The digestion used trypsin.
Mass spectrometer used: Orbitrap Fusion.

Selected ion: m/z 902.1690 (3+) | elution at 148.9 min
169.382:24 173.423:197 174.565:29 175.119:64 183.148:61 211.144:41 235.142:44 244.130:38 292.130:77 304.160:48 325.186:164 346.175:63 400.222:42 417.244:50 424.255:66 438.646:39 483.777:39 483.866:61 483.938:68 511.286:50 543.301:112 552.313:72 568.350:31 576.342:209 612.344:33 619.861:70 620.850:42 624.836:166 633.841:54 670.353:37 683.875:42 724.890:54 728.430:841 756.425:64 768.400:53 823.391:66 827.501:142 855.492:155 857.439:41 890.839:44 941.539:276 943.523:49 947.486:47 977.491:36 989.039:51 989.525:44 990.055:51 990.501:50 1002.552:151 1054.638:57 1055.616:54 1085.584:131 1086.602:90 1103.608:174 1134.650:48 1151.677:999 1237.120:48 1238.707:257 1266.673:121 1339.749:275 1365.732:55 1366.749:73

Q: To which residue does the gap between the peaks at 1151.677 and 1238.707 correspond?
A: With a residue mass of 87.032, serine (S) matches the gap of 87.030.

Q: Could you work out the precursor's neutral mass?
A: 2703.485 Da, obtained as 3 × (m/z − 1.00728).

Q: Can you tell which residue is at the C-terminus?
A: R, that is, arginine.

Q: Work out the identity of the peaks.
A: y1 175.119; y2 304.160; y3 417.244; y6 728.430; y7 827.501; y8 941.539; y9 1054.638; y10 1151.677; y10++ 576.342; y11 1238.707; y11++ 619.861; y12 1339.749; b5 400.222; b8 756.425; b9 855.492; b10 1002.552; b11 1103.608; b11++ 552.313; b12 1266.673; b12++ 633.841; b13 1365.732; b19++ 989.039; y10-NH3 1134.650; b11-H2O 1085.584; b11-H2O++ 543.301; b12-H2O++ 624.836; b14-H2O++ 724.890; b15-H2O++ 768.400; internal PL-CO 183.148; internal PL 211.144; internal DK 244.130; internal PLN 325.186; internal PLNV 424.255

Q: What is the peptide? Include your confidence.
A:
- AASGLDKLVFTYVTSPLNVPTIIER	almost certain, 99%